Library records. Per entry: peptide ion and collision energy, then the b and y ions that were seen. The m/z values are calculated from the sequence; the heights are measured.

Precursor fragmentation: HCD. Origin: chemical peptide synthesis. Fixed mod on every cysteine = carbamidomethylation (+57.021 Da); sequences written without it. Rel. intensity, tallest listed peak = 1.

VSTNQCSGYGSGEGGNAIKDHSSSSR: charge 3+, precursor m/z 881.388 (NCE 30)
```text
1315.635|0.08 "y13"
1272.044|0.03 "y25++"
1258.613|0.03 "y12"
1228.528|0.08 "y24++"
1178.004|0.19 "y23++"
1120.983|0.22 "y22++"
1103.974|0.08 "b22++"
1087.549|0.04 "y10"
1056.954|1.00 "y21++"
1016.512|0.14 "y9"
976.938|0.99 "y20++"
934.416|0.31 "b19++"
933.422|0.69 "y19++"
904.912|0.29 "y18++"
903.428|0.28 "y8"
823.380|0.97 "y17++"
794.869|0.22 "y16++"
775.333|0.25 "y7"
751.353|0.28 "y15++"
660.306|0.42 "y6"
658.321|0.30 "y13++"
629.810|0.03 "y12++"
601.300|0.04 "y11++"
544.278|0.03 "y10++"
530.257|0.14 "b5"
523.247|0.11 "y5"
508.760|0.02 "y9++"
452.218|0.03 "y8++"
436.215|0.03 "y4"
402.198|0.09 "b4"
262.151|0.03 "y2"
187.108|0.16 "b2"
175.119|0.03 "y1"
```

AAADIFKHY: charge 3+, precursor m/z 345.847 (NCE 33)
```text
893.452|0.02 "y7"
822.414|0.09 "y6"
707.388|0.08 "y5"
594.303|0.26 "y4"
482.748|0.02 "y8++"
447.235|0.23 "y3"
447.229|0.23 "y7++"
411.711|0.09 "y6++"
354.197|0.06 "y5++"
319.140|1.00 "y2"
297.655|0.02 "y4++"
214.119|0.01 "b3"
182.081|0.09 "y1"
143.081|0.34 "b2"
```

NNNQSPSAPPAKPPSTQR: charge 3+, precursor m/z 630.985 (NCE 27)
```text
981.548|0.03 "y9"
831.932|0.30 "y16++"
774.910|0.26 "y15++"
710.881|0.77 "y14++"
685.363|0.27 "y6"
667.365|1.00 "y13++"
618.838|0.05 "y12++"
588.310|0.04 "y5"
558.227|0.08 "b5"
539.804|0.56 "y10++"
491.277|0.04 "y9++"
471.195|0.11 "b4"
407.233|0.01 "y7++"
343.185|0.15 "y6++"
343.136|0.09 "b3"
229.093|0.22 "b2"
175.119|0.01 "y1"
```

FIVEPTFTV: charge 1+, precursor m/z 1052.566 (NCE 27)
```text
935.487|0.08 "b8"
905.498|0.01 "y8"
834.440|0.13 "b7"
792.414|0.03 "y7"
693.345|0.14 "y6"
687.371|0.06 "b6"
586.324|0.02 "b5"
564.303|1.00 "y5"
489.271|0.11 "b4"
467.250|0.02 "y4"
366.202|0.05 "y3"
360.228|0.07 "b3"
261.160|0.10 "b2"
219.134|0.02 "y2"
```

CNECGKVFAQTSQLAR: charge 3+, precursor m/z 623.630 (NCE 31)
```text
1120.611|0.22 "y10"
1021.543|0.56 "y9"
874.474|0.60 "y8"
848.339|0.07 "b7"
812.366|0.08 "b14++"
803.437|0.44 "y7"
797.904|0.23 "y14++"
733.383|0.20 "y13++"
675.378|1.00 "y6"
574.331|0.72 "y5"
487.299|0.12 "y4"
404.123|0.25 "b3"
359.240|0.09 "y3"
275.081|0.33 "b2"
246.156|0.10 "y2"
175.119|0.22 "y1"
```

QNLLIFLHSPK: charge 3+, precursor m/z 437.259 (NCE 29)
```text
954.577|0.10 "y8"
841.493|0.34 "y7"
728.409|1.00 "y6"
591.356|0.04 "y10++"
581.341|0.56 "y5"
534.334|0.13 "y9++"
477.792|0.34 "y8++"
469.277|0.14 "b4"
468.257|0.47 "y4"
421.250|0.82 "y7++"
364.708|0.54 "y6++"
356.193|0.11 "b3"
331.198|0.37 "y3"
291.174|0.10 "y5++"
244.166|0.23 "y2"
243.109|0.12 "b2"
234.632|0.12 "y4++"
147.113|0.15 "y1"
```

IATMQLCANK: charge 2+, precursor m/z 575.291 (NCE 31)
```text
1036.491|0.49 "y9"
965.454|1.00 "y8"
864.407|0.57 "y7"
733.366|0.97 "y6"
605.308|0.74 "y5"
545.275|0.12 "b5"
492.223|0.59 "y4"
483.231|0.12 "y8++"
432.707|0.10 "y7++"
367.187|0.11 "y6++"
332.193|0.30 "y3"
286.176|0.43 "b3"
261.156|0.29 "y2"
185.128|0.98 "b2"
147.113|0.49 "y1"
```

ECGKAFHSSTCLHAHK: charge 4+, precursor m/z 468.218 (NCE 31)
```text
698.333|0.17 "y12++"
589.280|0.29 "y10++"
580.940|0.16 "y15+++"
575.252|1.00 "b15+++"
527.597|0.47 "y14+++"
520.751|0.63 "y9++"
492.268|0.37 "y4"
477.235|0.23 "y8++"
465.891|0.13 "y12+++"
442.212|0.13 "y11+++"
433.719|0.12 "y7++"
393.189|0.47 "y10+++"
355.209|0.28 "y3"
290.081|0.13 "b2"
284.172|0.14 "y2"
147.113|0.49 "y1"
```

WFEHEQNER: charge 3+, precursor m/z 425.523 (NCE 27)
```text
941.407|0.02 "y7"
812.365|0.15 "y6"
729.299|0.02 "b5"
675.306|0.35 "y5"
546.263|0.26 "y4"
544.741|1.00 "y8++"
471.207|0.21 "y7++"
463.198|0.03 "b3"
418.204|0.18 "y3"
406.686|0.80 "y6++"
365.153|0.01 "b5++"
338.156|0.01 "y5++"
334.155|0.01 "b2"
304.162|0.06 "y2"
273.635|0.01 "y4++"
175.119|0.12 "y1"
```

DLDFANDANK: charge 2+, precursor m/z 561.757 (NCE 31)
```text
894.395|1.00 "y8"
779.368|0.52 "y7"
632.300|0.62 "y6"
561.263|0.34 "y5"
491.214|0.03 "b4"
447.220|0.12 "y4"
390.188|0.01 "y7++"
344.145|0.46 "b3"
332.193|0.15 "y3"
261.156|0.17 "y2"
229.118|0.58 "b2"
147.113|0.05 "y1"
```